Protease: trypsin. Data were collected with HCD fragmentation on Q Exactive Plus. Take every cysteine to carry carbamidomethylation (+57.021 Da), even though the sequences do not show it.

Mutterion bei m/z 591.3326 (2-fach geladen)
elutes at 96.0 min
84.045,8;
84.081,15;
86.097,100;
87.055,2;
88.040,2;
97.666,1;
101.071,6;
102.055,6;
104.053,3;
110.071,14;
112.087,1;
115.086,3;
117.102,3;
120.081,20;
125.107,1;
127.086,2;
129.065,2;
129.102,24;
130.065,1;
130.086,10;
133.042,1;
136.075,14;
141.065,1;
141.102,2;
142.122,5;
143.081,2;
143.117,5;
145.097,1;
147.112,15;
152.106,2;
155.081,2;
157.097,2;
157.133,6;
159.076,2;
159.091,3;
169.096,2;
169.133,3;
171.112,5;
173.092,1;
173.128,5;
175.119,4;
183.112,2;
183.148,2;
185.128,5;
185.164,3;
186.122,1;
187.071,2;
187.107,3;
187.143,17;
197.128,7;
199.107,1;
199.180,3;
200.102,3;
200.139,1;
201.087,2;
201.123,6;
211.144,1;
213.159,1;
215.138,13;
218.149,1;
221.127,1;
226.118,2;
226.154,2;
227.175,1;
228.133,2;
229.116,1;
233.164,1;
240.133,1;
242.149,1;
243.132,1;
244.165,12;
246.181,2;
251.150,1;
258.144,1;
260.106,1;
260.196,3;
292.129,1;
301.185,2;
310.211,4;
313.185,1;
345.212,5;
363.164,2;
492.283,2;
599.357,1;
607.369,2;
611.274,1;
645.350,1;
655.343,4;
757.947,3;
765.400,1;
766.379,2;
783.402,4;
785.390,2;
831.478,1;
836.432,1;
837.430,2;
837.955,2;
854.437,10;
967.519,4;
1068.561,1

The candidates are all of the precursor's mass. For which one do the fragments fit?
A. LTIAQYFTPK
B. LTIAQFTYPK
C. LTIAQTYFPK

(A)
The b and y ion matches total 10 for A, 8 for B and 8 for C.

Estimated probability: 99%
Peak identities: 86.097 immonium L/I; 129.102 y1-H2O; 120.081 immonium F; 187.143 a2; 84.081 immonium K-NH3; 147.112 y1; 136.075 immonium Y; 215.138 b2; 244.165 y2; 130.086 y1-NH3; 854.437 y7; 84.045 immonium Q-NH3; 197.128 b2-H2O; 157.133 internal IA-CO; 101.071 immonium Q; 345.212 y3; 171.112 internal TP-CO; 185.128 internal IA; 967.519 y8; 783.402 y6; 310.211 b3-H2O; 655.343 y5; 200.102 internal AQ; 226.154 y2-H2O; 492.283 y4; 766.379 y6-NH3; 837.430 y7-H2O iso1; 363.164 internal AQY; 1068.561 y9; 836.432 y7-H2O; 313.185 internal IAQ; 199.107 internal TP; 292.129 internal QY